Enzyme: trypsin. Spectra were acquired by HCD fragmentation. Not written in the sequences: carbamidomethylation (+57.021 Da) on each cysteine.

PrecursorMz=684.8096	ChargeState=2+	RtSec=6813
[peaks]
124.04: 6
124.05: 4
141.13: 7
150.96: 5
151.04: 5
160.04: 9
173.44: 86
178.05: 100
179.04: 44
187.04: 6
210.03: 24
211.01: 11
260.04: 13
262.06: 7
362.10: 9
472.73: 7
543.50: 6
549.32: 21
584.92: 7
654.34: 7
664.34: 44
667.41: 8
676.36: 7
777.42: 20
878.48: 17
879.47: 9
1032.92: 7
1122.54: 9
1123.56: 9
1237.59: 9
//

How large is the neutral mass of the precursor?
A neutral mass of 1367.605 Da follows from (m/z − 1.00728) × 2.

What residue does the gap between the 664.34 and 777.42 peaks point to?
The distance between the peaks is 113.08, which fits the residue mass of leucine or isoleucine (L/I), 113.08.

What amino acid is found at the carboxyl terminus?
R, that is, arginine.

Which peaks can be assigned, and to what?
| m/z | ion |
|---|---|
| 664.34 | y6 |
| 549.32 | y5 |
| 777.42 | y7 |
| 878.48 | y8 |
| 362.10 | b3 |
| 1122.54 | y10 |
| 1237.59 | y11 |

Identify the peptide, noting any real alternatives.
MDDETLN[+0.9840]GLFGR
How sure: 0.99

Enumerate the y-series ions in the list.
y5, y6, y7, y8, y10 and y11.

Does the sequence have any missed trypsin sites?
Zero missed sites.